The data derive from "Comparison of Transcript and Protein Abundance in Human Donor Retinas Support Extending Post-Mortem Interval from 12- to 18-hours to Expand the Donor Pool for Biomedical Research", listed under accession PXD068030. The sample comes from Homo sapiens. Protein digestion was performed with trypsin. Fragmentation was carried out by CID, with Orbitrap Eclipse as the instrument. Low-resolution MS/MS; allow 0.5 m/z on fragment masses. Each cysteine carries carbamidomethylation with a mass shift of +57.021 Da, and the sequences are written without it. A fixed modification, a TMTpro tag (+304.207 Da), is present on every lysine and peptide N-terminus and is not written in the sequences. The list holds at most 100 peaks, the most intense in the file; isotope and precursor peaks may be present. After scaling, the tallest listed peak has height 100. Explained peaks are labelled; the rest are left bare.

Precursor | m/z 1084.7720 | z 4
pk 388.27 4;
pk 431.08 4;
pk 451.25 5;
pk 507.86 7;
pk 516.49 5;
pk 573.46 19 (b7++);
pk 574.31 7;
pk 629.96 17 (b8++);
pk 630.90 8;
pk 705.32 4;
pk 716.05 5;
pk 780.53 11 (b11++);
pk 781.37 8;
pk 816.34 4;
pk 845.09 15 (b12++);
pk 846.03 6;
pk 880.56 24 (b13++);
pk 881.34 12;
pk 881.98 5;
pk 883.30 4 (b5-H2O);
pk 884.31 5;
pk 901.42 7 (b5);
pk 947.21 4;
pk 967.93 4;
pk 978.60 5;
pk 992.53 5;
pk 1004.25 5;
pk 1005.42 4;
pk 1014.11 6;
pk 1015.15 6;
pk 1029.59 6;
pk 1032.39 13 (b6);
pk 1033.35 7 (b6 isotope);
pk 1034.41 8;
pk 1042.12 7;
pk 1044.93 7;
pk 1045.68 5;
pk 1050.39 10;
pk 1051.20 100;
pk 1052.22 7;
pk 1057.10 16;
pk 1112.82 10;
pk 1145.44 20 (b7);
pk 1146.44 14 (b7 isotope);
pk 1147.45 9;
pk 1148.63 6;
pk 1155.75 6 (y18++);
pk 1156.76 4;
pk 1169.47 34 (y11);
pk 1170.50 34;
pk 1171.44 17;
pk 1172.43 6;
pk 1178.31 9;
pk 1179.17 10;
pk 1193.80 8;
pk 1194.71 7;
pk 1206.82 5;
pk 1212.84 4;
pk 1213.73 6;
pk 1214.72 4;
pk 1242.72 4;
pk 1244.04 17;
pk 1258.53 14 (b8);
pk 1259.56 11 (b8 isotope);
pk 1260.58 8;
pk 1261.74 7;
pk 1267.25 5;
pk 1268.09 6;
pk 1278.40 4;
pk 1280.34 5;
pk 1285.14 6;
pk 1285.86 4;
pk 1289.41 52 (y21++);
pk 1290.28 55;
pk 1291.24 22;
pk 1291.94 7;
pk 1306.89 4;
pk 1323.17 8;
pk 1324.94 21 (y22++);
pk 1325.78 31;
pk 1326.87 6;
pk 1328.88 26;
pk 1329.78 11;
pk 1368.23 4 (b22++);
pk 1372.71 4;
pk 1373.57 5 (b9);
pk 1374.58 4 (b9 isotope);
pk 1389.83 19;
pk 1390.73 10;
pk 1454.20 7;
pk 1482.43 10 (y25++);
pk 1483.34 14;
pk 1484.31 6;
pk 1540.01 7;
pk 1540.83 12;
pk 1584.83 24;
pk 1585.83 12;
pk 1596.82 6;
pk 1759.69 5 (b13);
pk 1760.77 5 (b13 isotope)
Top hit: DYCGTMIIDGEEAPVAYTLDDTKPEGNYAAIMGF
Est. probability: 0.90
Not ruled out: none close
PTMs: only the fixed ones
Elemental formula: C179[13C]14H293N39[15N]4O63S3
Calculated mass: 4335.0559 Da
Precursor mass error: +0.7 ppm
Share of listed intensity explained: 29%
Bonds covered: 11 of 33
From protein: Amine oxidase [flavin-containing] B (MAOB, P27338)
Residues: 310-343
Stretches of unproven order: D1-T5, G10-E11, P14-A16, Y17-T22, P24-F34